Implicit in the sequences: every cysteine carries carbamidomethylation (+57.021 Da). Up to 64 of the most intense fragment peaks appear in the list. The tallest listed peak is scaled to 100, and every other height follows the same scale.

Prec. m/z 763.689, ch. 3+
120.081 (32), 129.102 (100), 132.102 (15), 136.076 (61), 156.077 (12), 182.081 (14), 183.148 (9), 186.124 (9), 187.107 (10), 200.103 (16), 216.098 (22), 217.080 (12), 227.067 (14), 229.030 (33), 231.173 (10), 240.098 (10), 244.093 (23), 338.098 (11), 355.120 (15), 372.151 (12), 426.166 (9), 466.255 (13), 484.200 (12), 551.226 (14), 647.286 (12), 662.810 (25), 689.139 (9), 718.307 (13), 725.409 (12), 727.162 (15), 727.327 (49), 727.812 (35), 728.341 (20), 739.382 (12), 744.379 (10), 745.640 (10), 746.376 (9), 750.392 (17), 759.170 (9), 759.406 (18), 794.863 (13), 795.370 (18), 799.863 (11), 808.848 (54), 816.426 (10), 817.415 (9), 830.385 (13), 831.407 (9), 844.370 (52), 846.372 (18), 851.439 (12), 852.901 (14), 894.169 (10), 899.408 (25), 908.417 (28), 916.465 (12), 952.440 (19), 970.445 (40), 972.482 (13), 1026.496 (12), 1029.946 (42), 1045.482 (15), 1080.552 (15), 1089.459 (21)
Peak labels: 120.081 [immonium F], 132.102 [y1], 136.076 [immonium Y], 231.173 [y2], 372.151 [internal QQD], 484.200 [internal PGAEE], 551.226 [b4], 662.810 [b12^2], 718.307 [b13-H2O^2], 727.327 [b13^2], 799.863 [b14-H2O^2], 808.848 [b14^2], 844.370 [b15^2], 899.408 [b7], 908.417 [b16^2], 952.440 [b8-H2O], 970.445 [b8], 1029.946 [b18^2]
Best candidate: KFCDYGKAPGAEEYAQQDVL (99%)
Modifications: only the fixed ones
Elemental formula: C101H149N25O34S
Calculated monoisotopic mass: 2288.0419 Da
Share of listed intensity explained: 41%
Backbone bonds with an ion: 10 of 19
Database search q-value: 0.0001
Protein: 2',3'-cyclic-nucleotide 3'-phosphodiesterase (CNP, P09543)
Position in protein: 255-274

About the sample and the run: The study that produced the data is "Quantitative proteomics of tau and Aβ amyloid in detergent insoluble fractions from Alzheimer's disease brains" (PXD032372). Taxonomy: Homo sapiens. Protease used: Lys-N. Measured on Orbitrap Eclipse (HCD).